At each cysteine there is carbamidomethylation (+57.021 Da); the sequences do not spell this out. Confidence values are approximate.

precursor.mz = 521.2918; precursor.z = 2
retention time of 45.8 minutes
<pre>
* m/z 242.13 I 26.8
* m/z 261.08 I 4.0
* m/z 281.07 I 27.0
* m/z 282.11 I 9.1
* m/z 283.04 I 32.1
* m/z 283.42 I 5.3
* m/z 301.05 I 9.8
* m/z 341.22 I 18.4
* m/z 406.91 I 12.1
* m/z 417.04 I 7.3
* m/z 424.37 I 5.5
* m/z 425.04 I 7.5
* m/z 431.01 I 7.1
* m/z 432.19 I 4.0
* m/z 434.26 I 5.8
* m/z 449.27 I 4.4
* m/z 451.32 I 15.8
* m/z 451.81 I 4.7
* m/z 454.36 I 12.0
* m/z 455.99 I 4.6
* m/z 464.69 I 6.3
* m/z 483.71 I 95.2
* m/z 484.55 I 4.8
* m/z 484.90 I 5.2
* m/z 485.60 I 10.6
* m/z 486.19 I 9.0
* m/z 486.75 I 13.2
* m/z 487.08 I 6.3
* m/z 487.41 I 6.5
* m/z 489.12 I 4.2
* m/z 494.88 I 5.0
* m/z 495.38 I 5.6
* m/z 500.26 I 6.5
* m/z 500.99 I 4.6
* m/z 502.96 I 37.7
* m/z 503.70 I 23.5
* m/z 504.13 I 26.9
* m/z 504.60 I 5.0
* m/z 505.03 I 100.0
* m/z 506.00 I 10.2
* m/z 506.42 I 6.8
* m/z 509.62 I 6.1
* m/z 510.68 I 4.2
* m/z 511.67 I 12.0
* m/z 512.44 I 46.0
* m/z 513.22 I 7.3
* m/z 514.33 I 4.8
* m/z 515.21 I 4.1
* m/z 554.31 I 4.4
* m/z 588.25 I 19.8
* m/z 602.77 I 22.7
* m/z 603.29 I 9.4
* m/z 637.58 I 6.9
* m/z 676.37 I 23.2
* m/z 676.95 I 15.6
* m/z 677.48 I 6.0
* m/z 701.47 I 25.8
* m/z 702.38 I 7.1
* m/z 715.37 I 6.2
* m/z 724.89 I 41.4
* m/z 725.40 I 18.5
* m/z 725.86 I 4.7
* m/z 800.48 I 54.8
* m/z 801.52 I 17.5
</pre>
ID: LQVLYSYR
P(correct): 99%
Alternative assignments: none close
Mods: none; Molecular formula: C49H76N12O13; Error: +3.4 ppm; Intensity explained: 23%; Bonds covered: 3 of 7; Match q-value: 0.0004; Precursor neutral mass: 1040.569 Da
Marked peaks: b2 = 242.13 | b3 = 341.22 | b4 = 454.36 | precursor-H2O 2+ = 512.44 | y4 = 588.25 | y5 = 701.47 | y5 M+1 = 702.38 | y6 = 800.48 | y6 M+1 = 801.52

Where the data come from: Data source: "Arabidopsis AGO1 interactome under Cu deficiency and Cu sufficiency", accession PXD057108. Material from Arabidopsis thaliana was analysed. Sample details: strain: Col-0; material: seedlings; time: 12 days growth; extract: Strep-Tactin affinity purification of TST-AGO1 complexes. Peptides were generated by digestion with trypsin. Fragmentation by CID; spectra measured on Orbitrap Fusion. Fragment m/z values are accurate only to about 0.5.